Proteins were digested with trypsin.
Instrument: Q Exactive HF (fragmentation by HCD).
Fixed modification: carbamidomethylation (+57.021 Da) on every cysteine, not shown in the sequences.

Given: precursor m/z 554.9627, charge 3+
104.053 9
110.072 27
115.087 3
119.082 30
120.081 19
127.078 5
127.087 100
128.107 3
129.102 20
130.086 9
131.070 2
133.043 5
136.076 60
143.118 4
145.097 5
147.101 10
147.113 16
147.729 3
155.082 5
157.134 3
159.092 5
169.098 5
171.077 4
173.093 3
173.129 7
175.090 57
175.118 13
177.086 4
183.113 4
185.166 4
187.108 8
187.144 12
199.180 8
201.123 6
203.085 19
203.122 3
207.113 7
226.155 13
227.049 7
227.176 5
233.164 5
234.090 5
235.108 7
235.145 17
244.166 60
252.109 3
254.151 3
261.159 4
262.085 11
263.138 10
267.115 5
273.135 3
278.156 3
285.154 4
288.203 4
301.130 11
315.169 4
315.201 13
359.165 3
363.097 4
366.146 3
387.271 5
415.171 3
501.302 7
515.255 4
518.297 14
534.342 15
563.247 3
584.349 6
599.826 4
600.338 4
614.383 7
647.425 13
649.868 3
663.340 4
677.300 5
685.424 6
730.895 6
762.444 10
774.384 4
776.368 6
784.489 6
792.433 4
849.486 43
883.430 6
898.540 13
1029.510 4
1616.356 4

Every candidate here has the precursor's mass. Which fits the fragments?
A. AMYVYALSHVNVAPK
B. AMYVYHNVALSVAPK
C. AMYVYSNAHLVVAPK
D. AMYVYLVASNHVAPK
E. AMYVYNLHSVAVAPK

Answer: B, AMYVYHNVALSVAPK. Tally of matched b and y ions: 8 for A, 13 for B, 8 for C, 8 for D and 8 for E.

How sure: firm
Fragment ions: 147.113 y1; 244.166 y2; 315.201 y3; 501.302 y5; 614.383 y6; 685.424 y7; 784.489 y8; 898.540 y9; 518.297 y10 2+; 599.826 y11 2+; 730.895 y13 2+; 203.085 b2; 366.146 b3; 129.102 y1-H2O; 130.086 y1-NH3; 226.155 y2-H2O; 175.090 a2; 285.154 internal NVA; 415.171 internal YHN; 104.053 imm M; 110.072 imm H; 136.076 imm Y
Likely also present: TCSDLFVLR (2+, m/z 555.78): 175.118 y1; 262.085 b2; 288.203 y2; 387.271 y3; 534.342 y4; 647.425 y5; 762.444 y6